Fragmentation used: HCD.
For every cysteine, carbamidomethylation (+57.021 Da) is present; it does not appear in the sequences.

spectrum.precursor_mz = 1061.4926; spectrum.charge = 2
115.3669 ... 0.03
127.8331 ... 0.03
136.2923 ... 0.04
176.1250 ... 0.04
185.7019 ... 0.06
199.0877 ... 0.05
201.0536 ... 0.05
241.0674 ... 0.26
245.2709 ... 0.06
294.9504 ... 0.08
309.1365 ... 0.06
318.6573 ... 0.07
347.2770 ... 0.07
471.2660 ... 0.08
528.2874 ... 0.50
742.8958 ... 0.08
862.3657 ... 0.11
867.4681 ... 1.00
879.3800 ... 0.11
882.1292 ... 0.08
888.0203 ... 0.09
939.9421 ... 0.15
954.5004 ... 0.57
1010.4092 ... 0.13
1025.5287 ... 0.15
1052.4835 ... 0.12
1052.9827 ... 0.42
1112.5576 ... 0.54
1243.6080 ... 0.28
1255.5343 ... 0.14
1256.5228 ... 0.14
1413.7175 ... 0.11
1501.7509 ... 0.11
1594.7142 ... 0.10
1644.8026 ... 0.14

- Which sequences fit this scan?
  ENYAGSSGLMSASPELGPAQR
Match probability: 99%

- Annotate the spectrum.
  471.2660: y4
528.2874: y5
862.3657: b9-NH3
867.4681: y8
879.3800: b9
939.9421: y19 2+
954.5004: y9
1010.4092: b10
1025.5287: y10
1052.4835: parent-H2O 2+
1052.9827: parent-NH3 2+
1112.5576: y11
1243.6080: y12
1255.5343: b13
1413.7175: y14
1594.7142: b16
1644.8026: y17